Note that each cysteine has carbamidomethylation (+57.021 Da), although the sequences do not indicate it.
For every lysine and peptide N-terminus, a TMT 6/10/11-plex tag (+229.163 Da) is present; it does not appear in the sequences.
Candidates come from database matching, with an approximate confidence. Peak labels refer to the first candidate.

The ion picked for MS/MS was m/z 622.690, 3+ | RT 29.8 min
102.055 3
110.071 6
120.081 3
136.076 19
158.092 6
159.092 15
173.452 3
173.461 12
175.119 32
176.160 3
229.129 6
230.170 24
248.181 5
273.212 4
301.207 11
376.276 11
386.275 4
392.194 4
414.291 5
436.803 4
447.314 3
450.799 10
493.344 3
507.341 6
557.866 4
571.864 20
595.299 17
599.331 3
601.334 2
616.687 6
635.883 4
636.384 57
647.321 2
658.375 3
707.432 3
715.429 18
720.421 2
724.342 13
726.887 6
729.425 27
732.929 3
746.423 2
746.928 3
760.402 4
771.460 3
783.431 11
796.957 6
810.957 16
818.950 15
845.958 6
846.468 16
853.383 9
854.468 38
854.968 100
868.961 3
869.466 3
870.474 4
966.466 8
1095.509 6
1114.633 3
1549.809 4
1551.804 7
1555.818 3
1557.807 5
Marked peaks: {"b(7)^2+": 636.384, "y(1)": 175.119, "b(8)^2+": 729.425, "intact tag": 230.170, "b(6)^2+": 571.864, "Imm-Y": 136.076, "y(4)": 595.299, "b(10)^2+": 846.468, "b(9)^2+": 810.957, "Imm-W": 159.092, "y(5)": 724.342, "y(10)^2+": 783.431, "b(1)": 301.207, "b(4)^2+": 450.799, "y(6)": 853.383, "y(7)": 966.466, "parent-18^3+": 616.687, "y(9)^2+": 726.887, "b(5)^2+": 507.341, "y(8)": 1095.509, "y(2)-17": 229.129, "y(1)-17": 158.092, "b(2)": 414.291, "b(3)^2+": 386.275, "a(1)": 273.212, "y(3)-17": 392.194, "Imm-E": 102.055, "b(8)-18^2+": 720.421}
Leading candidate: AIKELEEWYAR
Confidence: very strong
Mods: only the fixed ones
Share of listed intensity explained: 55%
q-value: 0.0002
Protein match: Clathrin light chain A (CLTA, P09496)
Position in protein: 139-149
Precursor neutral mass: 1865.048 Da
Order not shown by the fragments: none

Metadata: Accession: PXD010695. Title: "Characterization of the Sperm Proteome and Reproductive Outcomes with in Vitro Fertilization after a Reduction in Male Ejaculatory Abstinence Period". Source species: Homo sapiens. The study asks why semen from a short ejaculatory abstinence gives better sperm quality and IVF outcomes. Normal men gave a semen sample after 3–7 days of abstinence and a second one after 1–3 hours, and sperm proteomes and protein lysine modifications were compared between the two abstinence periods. Proteolysis was carried out with trypsin. The instrument in this experiment was Orbitrap Fusion; ions were fragmented by HCD.